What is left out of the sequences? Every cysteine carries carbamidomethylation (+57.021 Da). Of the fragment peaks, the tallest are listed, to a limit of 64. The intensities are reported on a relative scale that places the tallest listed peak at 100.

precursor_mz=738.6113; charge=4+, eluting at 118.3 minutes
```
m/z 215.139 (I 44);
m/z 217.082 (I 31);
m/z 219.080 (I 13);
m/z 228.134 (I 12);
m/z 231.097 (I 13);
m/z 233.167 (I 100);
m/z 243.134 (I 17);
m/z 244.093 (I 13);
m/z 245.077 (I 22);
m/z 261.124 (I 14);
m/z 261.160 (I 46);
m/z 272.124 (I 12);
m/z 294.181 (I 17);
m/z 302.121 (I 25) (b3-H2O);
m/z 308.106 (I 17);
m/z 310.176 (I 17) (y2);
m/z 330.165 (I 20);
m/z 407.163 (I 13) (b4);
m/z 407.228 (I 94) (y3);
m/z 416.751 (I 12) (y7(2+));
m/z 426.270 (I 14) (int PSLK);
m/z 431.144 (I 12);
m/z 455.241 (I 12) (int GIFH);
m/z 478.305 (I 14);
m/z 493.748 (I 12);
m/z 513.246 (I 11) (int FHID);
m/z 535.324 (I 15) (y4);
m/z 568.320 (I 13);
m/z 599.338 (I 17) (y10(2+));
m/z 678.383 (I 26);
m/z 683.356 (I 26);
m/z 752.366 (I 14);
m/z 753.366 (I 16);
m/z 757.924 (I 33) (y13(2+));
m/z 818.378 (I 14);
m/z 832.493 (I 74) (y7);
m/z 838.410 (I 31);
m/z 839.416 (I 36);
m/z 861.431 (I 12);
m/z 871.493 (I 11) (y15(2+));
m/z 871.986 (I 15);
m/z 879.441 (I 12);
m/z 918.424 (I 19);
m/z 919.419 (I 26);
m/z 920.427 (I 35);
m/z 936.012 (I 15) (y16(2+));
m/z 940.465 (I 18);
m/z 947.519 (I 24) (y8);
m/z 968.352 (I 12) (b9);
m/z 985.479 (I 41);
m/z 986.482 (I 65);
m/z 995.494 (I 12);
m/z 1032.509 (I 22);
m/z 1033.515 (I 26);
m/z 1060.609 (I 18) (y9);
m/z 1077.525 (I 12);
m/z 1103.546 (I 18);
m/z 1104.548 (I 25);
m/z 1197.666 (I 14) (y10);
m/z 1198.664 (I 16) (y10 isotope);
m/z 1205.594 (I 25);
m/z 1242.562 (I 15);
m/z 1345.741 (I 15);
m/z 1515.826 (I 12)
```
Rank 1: STMSSTEEDLENIGIFHIDPSLKPYK [90%]
Mods: none
Formula: C130H203N31O45S
Error: -3.7 ppm
Cleavages seen: 12 of 25
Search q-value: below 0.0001

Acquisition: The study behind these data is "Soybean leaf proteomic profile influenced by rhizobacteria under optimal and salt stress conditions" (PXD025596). The sample was sourced from Glycine max. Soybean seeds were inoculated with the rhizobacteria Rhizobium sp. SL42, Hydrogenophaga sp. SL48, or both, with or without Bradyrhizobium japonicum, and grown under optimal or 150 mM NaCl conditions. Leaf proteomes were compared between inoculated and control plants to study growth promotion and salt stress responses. The sample: material: leaf; setting: growth chamber, vermiculite; time: 28 days after planting. Proteins were proteolysed with trypsin. Analysis was carried out on Q Exactive HF.